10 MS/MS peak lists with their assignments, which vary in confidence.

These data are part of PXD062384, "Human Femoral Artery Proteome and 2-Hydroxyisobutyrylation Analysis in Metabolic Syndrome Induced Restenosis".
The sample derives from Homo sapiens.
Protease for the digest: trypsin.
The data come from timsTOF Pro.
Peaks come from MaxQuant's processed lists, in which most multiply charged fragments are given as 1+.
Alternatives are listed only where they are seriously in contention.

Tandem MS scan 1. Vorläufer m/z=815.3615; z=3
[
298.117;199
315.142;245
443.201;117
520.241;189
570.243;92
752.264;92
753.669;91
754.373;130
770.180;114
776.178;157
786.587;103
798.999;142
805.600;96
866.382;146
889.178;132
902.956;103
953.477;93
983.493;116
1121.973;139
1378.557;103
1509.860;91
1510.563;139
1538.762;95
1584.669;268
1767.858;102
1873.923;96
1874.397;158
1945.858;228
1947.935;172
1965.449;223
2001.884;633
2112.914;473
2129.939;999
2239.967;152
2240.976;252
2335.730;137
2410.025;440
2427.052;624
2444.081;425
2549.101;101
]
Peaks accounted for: 570.24 y4+, 754.37 y6+ +AL, 1584.67 y13+, 866.38 y14++ +F, 2001.88 y17+ +GNV, 2129.94 y18+ +Q, 315.14 b2+ +WQ, 443.20 b3+ +Q, 2112.91 y18-NH3+, 2239.97 y19-H2O+, 2240.98 y19-NH3+, 298.12 b2-NH3+, 2444.08 precursor+
ID: WQQGNVFSC(cam)SVMHEALHNHY
Chance of being right: 0.85
Error: +1.7 ppm | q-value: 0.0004

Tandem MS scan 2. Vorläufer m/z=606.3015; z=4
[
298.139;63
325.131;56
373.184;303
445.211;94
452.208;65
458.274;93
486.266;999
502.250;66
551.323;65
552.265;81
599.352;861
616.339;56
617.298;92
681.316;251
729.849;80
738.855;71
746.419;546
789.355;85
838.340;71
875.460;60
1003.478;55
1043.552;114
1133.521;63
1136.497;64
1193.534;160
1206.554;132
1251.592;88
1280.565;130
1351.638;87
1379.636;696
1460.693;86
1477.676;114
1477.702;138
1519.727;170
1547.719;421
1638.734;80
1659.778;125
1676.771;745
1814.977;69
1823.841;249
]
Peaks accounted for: 373.18 y3+ +DT(-h2o)R, 486.27 y4+ +I, 599.35 y5+ +I, 746.42 y6+ +F, 875.46 y7+ +E, 1043.55 y9+ +PA, 552.27 b11++, 1379.64 b13+ +FE, 738.86 b14++ +P, 1547.72 b15+ +A, 1676.77 b16+ +E, 1823.84 b17+ +F, 681.32 b13-H2O++, 729.85 b14-H2O++, 1351.64 a13+, 1519.73 a15+, 298.14 internal EPA, 445.21 internal FEPA
ID: VSGQGLHEGHTFEPAEFIIDT(-h2o)R
Chance of being right: 0.20
Alternatives: VSGQGLHEGHTFEPAEFIID(-h2o)TR (0.20)
These differ only in where the modification sits.

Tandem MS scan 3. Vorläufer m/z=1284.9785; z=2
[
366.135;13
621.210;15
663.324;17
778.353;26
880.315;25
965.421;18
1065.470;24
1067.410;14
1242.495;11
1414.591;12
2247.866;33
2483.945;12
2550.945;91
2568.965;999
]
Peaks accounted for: 663.32 y5+, 778.35 y6+ +D, 1065.47 y9+ +TGE, 1414.59 y12+ +EGY, 1067.41 y18++, 2247.87 y19+ +N, 621.21 b5+, 880.32 b7+ +C(cam)V, 2568.97 precursor+
ID: C(cys)VNGQC(cam)VC(cam)DEGYTGEDC(cam)SQLR
Chance of being right: 0.40

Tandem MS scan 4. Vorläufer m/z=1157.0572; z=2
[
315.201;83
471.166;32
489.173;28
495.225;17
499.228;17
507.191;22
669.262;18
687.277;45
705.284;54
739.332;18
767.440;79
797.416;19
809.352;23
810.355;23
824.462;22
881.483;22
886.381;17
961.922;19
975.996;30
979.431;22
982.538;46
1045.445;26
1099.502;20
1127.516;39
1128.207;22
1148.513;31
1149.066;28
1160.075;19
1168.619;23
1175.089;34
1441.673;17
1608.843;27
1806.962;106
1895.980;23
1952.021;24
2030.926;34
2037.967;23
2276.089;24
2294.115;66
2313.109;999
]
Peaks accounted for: 315.20 y3+ +PAK, 767.44 y8+, 824.46 y9+ +G, 881.48 y10+ +G, 982.54 y11+ +T, 1168.62 y12+ +W, 1608.84 y16+, 1806.96 y18+ +PT, 976.00 y20++ +GS, 507.19 b6+, 705.28 b8+ +PT, 489.17 b6-H2O+, 687.28 b8-H2O+, 1127.52 b12-H2O+, 2313.11 precursor+
ID: CSATGSPTPTLEWTGGPGGQLPAK
Chance of being right: 0.90
Error: -4.7 ppm | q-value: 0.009

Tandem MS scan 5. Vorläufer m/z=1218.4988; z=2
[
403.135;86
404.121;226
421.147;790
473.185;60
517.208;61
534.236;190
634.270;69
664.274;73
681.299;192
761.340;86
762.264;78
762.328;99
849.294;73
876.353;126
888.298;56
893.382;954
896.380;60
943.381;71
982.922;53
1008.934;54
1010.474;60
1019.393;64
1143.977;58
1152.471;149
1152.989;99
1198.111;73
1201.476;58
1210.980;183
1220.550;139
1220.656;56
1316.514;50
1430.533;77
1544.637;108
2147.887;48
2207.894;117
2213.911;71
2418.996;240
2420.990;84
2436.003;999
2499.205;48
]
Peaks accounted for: 421.15 y3+ +C(cam)QN, 534.24 y4+ +I, 681.30 y5+ +F, 893.38 y7+ +PD, 2207.89 y18+, 473.19 b4+, 762.26 b6+ +C(cam)E, 849.29 b7+ +S, 1019.39 b9+ +GI, 1430.53 b12+ +HNC(cam), 1152.47 b19++, 404.12 y3-NH3+, 517.21 y4-NH3+, 664.27 y5-NH3+, 876.35 y7-NH3+, 888.30 b8-H2O+, 943.38 b16-NH3++, 1143.98 b19-NH3++, 2436.00 precursor+
ID: DIDEC(cam)ESGIHNC(cam)LPDFIC(cam)QN
Chance of being right: 0.99
Error: +0.1 ppm | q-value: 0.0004

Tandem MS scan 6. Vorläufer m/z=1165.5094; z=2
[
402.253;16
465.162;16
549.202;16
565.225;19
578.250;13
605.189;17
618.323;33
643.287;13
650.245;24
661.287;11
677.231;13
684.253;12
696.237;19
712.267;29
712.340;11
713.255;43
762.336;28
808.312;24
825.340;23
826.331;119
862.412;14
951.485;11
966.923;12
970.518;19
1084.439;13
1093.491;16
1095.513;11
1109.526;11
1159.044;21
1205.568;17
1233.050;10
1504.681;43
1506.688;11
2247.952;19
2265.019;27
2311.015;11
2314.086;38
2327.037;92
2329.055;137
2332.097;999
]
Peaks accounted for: 402.25 y3+ +INR, 618.32 y5+ +DT, 1205.57 y10+, 1504.68 y13+ +PDS, 565.23 b5+, 712.27 b6+ +M(ox), 825.34 b7+ +L, 808.31 b7-NH3+
ID: NDYATM(ox)LPDSTEIDQ(deam)DTINR with an M+1 precursor
Chance of being right: 0.70
Alternatives: N(deam)DYATM(ox)LPDSTEIDQ(deam)DTINR (0.15)
The extra dalton could be deamidation or an isotope peak.

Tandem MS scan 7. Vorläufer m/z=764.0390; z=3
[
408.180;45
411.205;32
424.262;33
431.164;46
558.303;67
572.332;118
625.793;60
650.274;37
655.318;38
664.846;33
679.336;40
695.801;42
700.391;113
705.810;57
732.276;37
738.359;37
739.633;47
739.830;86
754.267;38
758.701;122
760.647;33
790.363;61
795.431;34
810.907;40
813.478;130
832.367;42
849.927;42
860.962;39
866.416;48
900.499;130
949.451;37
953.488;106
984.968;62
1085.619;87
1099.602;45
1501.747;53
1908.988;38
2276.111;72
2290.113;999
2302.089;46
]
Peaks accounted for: 572.33 y4+, 700.39 y5+ +Q, 813.48 y6+ +L, 900.50 y7+ +S, 558.30 y9++ +SQ, 810.91 y13++, 695.80 b12++, 984.97 b17++, 2290.11 precursor+
ID: C(cam)ELGPLHQ(-nh3)QESQSLQLHFR
Chance of being right: 0.20
Alternatives: C(cam)ELGPLHQQ(-nh3)ESQSLQLHFR (0.15)
These differ only in where the modification sits.

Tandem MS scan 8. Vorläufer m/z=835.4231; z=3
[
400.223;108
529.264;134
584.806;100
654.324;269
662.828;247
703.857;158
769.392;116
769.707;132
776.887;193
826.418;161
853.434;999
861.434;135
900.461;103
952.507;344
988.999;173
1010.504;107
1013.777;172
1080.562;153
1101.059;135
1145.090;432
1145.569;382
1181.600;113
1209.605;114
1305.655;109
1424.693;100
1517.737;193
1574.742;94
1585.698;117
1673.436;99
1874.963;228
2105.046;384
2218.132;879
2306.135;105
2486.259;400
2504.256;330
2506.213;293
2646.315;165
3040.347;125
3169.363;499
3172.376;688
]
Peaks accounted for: 853.43 y7+, 952.51 y8+ +V, 1080.56 y9+ +Q, 1181.60 y10+ +T, 1874.96 y16+, 2105.05 y18+ +ET, 2218.13 y19+ +L, 1145.09 y20++ +A, 400.22 b4+, 529.26 b5+ +E, 776.89 b14++, 826.42 b15++ +V, 1101.06 y19-NH3++, 1305.66 b12-H2O+, 703.86 b13-H2O++, 2504.26 precursor+
ID: NTALETLHQN(deam)SITQVSIYEVDK
Chance of being right: 0.60
Alternatives: NTALETLHQ(deam)NSITQVSIYEVDK (0.15)
These differ only in where the modification sits.

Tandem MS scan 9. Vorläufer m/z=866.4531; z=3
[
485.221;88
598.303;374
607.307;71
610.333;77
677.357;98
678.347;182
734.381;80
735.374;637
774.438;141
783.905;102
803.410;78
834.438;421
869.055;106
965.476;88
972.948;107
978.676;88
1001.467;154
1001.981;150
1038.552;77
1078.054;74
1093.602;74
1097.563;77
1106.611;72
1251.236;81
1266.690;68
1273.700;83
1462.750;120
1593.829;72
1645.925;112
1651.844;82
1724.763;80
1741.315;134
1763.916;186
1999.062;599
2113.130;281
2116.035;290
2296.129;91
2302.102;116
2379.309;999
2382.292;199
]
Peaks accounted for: 607.31 y5+, 678.35 y6+ +A, 735.37 y7+ +G, 834.44 y8+ +V, 2113.13 y20+, 1106.61 y21++ +V, 485.22 b5+, 598.30 b6+ +L, 1593.83 b15+, 1763.92 b17+ +GI, 677.36 b7-H2O+, 1462.75 b14-H2O+
ID: GC(cam)PAVLPIDHVYGTLGIVGATTTQ(deam)R
Chance of being right: 0.60
Alternatives: GC(cam)PAVLPIDHVYGTLGIVGATTTQR(cit) (0.25)
These differ only in where the modification sits.

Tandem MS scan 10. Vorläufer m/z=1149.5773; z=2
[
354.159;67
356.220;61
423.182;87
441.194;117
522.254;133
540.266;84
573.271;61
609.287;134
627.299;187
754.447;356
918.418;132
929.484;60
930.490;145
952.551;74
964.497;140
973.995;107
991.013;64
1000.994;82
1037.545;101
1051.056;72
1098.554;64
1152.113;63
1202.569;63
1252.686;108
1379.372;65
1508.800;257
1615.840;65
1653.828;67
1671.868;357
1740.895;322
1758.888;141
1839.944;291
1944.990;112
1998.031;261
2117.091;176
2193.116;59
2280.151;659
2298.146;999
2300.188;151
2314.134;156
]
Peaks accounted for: 441.19 y4+, 540.27 y5+ +V, 627.30 y6+ +S, 918.42 y8+ +QY, 356.22 b3+ +LEL, 754.45 b6+ +ELR, 952.55 b8+ +PT, 1508.80 b13+, 1671.87 b14+ +Y, 1758.89 b15+ +S, 929.48 b16++ +V, 1944.99 b17+ +S, 2117.09 b19+ +AT, 423.18 y4-H2O+, 522.25 y5-H2O+, 609.29 y6-H2O+, 1653.83 b14-H2O+, 1740.90 b15-H2O+, 1839.94 b16-H2O+, 964.50 b17-NH3++, 1998.03 b18-H2O+, 2298.15 precursor+
ID: LELELRPTGEIEQYSVSATY
Chance of being right: 0.99
Error: -1.2 ppm | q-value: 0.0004